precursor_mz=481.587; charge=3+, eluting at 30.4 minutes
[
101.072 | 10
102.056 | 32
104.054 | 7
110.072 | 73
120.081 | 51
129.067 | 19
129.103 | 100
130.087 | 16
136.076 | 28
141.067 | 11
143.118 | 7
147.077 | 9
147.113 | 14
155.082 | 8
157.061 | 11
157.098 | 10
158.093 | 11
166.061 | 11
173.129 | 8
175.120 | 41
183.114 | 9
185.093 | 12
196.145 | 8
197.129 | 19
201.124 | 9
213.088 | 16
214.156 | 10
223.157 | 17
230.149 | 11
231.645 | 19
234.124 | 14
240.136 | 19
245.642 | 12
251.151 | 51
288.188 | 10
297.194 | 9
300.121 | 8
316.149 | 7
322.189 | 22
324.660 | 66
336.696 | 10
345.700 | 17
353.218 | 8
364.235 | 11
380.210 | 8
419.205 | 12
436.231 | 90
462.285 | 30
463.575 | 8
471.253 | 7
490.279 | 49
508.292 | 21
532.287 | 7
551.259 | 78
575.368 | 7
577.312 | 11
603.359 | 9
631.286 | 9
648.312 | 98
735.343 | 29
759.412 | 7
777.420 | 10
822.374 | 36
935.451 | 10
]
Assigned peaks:
- y1, 175.12
- y2, 322.19
- y3, 436.23
- y4, 551.26
- y5, 648.31
- y5^2, 324.66
- y6, 735.34
- y7, 822.37
- b4, 508.29
- y1-NH3, 158.09
- y3-NH3, 419.21
- y5-NH3, 631.29
- y5-NH3^2, 316.15
- b2-H2O, 240.14
- b3-H2O, 353.22
- b4-H2O, 490.28
- b4-H2O^2, 245.64
- b5-H2O, 603.36
- b6-H2O^2, 345.70
- b7-H2O, 777.42
- a1, 102.06
- a2, 230.15
- int SP-CO, 157.10
- int LS-CO, 173.13
- int LS-H2O, 183.11
- int SP, 185.09
- int LS, 201.12
- int PD, 213.09
- int LH-CO, 223.16
- int LH, 251.15
- int SPD, 300.12
- int LHL, 364.24
- Imm-H, 110.07
- Imm-F, 120.08
Assignment: EKLHLSSPDNFR [0.99]
Theoretical neutral mass: 1441.7314 Da
Species: Homo sapiens
Measured neutral mass: 1441.739 Da

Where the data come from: The sample analysed here came from Homo sapiens. The sample: material: primary hepatic stellate cells; treatment: vehicle (PBS); time: 1 h; extract: anti-His tag co-immunoprecipitation. Peptides were produced with trypsin as the protease. Instrument and fragmentation method: Orbitrap Fusion, HCD.